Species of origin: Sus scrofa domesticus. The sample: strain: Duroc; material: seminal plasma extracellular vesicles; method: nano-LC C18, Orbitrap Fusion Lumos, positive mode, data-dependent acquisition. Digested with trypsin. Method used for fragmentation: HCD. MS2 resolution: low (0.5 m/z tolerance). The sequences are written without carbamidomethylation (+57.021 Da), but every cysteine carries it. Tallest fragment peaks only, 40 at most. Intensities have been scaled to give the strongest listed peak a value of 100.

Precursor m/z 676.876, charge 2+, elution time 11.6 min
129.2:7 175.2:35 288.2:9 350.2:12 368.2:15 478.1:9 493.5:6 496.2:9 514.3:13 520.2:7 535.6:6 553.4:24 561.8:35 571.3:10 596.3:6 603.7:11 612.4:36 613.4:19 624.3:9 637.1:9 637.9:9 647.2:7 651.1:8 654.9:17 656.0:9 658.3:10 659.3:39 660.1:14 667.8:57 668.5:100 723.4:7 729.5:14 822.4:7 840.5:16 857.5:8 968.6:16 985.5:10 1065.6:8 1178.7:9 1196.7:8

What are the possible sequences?
ETHQQVVSRIR - near certain

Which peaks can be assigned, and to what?
y1 = 175.2, y2 = 288.2, b3-H2O = 350.2, b3 = 368.2, b4-H2O = 478.1, y8²⁺ = 493.5, b4 = 496.2, y4-NH3 = 514.3, y9²⁺ = 561.8, a5 = 596.3, y10²⁺ = 612.4, b5 = 624.3, p-H2O²⁺ = 667.8, b6 = 723.4, y6 = 729.5, b7 = 822.4, y7-NH3 = 840.5, y7 = 857.5, y8-NH3 = 968.6, y8 = 985.5, b9 = 1065.6, b10 = 1178.7

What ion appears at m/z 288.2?
Peak m/z 288.2 -> y2: the last 2 residues (IR), charge 1+.

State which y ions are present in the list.
y1, y2, y6, y7, y8, y9 and y10.

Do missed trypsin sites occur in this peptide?
Cleavage did not occur after R9; the total is 1.